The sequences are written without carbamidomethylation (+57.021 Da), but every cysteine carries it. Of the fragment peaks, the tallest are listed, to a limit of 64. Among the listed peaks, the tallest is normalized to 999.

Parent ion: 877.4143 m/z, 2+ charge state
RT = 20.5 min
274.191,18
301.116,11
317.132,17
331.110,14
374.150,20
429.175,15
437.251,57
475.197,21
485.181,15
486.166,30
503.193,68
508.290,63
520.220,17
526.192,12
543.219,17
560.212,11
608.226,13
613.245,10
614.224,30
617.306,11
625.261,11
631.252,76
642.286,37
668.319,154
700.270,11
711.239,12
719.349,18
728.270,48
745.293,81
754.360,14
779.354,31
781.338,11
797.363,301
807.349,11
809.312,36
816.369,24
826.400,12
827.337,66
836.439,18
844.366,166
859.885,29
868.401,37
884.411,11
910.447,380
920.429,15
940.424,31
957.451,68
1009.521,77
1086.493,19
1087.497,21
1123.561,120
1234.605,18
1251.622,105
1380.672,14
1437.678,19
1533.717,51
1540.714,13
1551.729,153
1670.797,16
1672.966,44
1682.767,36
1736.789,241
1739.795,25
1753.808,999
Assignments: precursor (1753.808), y7 (910.447), y6 (797.363), b8 (844.366), y5 (668.319), y13 (1551.729), y9 (1123.561), y10 (1251.622), b7 (745.293), y8 (1009.521), b6 (631.252), b5 (503.193), b9 (957.451), b8-NH3 (827.337), y4 (508.290), y3 (437.251), y13-H2O (1533.717), b7-NH3 (728.270), precursor-H2O++ (868.401), y14 (1682.767), y6-H2O (779.354), b9-NH3 (940.424), b5-NH3 (486.166), b6-NH3 (614.224), a8 (816.369), b10 iso1 (1087.497), a5 (475.197), b4 (374.150), y12 (1437.678), b10 (1086.493), y10-NH3 (1234.605), y12++ (719.349), y2 (274.191), b3 (317.132), internal-NGEQ (429.175), b5-H2O (485.181), y11 (1380.672), internal-NGE (301.116), y10-H2O++ (617.306), b6-H2O (613.245)
Plausible peptides:
* AMNGEQNVIECAYVR - highly likely, 90%
Chemical formula: C72H116N22O25S2
Calculated mass: 1752.7923 Da
Mass error: +12.4 ppm
Intensity explained: 84%
Cleavages seen: 13 of 14
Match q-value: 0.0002
Precursor neutral mass: 1752.814 Da

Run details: The digest was prepared with trypsin. Data were collected on timsTOF Pro.